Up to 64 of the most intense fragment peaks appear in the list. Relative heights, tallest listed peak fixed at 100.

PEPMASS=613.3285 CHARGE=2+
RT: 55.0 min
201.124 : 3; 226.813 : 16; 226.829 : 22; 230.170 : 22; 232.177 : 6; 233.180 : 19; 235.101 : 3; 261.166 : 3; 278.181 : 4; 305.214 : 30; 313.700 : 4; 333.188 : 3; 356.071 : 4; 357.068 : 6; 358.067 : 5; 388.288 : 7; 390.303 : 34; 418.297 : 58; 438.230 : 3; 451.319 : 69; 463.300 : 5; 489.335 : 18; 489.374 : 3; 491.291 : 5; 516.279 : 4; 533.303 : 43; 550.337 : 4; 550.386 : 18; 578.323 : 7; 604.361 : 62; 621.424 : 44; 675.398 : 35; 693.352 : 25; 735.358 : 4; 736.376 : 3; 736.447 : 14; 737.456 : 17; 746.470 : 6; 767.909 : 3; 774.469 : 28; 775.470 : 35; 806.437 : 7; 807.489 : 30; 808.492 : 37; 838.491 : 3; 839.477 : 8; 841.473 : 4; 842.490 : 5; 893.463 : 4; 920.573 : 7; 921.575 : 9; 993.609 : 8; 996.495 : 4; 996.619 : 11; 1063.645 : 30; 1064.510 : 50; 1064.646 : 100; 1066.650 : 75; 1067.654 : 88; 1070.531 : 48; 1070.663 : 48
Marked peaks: 333.188 [y3 +SAR] | 533.303 [y5 +LS] | 735.358 [y7 +SD] | 491.291 [b1 +[TMTpro]-W] | 578.323 [b2 +S] | 693.352 [b3 +D] | 806.437 [b4 +L] | 893.463 [b5 +S] | 516.279 [y5-NH3] | 463.300 [a1] | 550.337 [a2] | 305.214 [whole tag]
Shortlist: {"[TMTpro]-WSDLSSAR": "fairly high, 90%"}
Modified residues: a TMTpro tag on the N-terminus | Chemical formula: C47[13C]7H85N13[15N]2O17 | Explained intensity: 11% | Bonds covered: 5 of 7 | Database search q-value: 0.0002 | Protein match: 23S rRNA methyltransferase (Bd1632, Q6MMJ6) | Species: Bdellovibrio bacteriovorus | Neutral mass: 1224.642 Da | Order taken from the database: S6-R8

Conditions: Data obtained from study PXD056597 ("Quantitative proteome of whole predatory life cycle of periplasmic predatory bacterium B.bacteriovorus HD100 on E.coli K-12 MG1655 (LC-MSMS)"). This one is from Bdellovibrio bacteriovorus HD100. The sample: strain: HD100 and K-12 MG1655; material: cell pellet; genotype: wild type; medium: Ca/HEPES buffer. The proteins were cleaved with trypsin. Instrument | Orbitrap Fusion Lumos.